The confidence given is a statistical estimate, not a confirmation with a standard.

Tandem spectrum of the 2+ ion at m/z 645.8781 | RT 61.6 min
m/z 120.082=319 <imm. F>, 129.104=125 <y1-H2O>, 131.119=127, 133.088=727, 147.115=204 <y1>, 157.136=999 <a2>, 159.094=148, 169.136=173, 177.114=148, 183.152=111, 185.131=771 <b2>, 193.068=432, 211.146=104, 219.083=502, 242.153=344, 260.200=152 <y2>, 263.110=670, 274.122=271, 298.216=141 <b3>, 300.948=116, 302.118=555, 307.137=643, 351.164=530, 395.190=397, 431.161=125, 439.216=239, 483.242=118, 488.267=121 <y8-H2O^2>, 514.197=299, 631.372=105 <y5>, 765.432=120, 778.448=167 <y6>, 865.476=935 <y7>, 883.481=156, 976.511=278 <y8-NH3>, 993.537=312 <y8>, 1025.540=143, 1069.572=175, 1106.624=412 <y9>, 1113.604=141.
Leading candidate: AILQSFEEILK 99%
Monoisotopic mass: 1289.7231 Da; Mass error: +14.4 ppm; Explained intensity: 40%; Cleavages seen: 7 of 10; Measured neutral mass: 1289.742 Da

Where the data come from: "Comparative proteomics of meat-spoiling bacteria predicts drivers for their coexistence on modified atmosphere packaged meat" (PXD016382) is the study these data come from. Sample details: material: bacterial cells; medium: meat simulation medium; time: exponential growth phase. Protein digestion was performed with trypsin. Instrument: Q Exactive HF-X (fragmentation by HCD).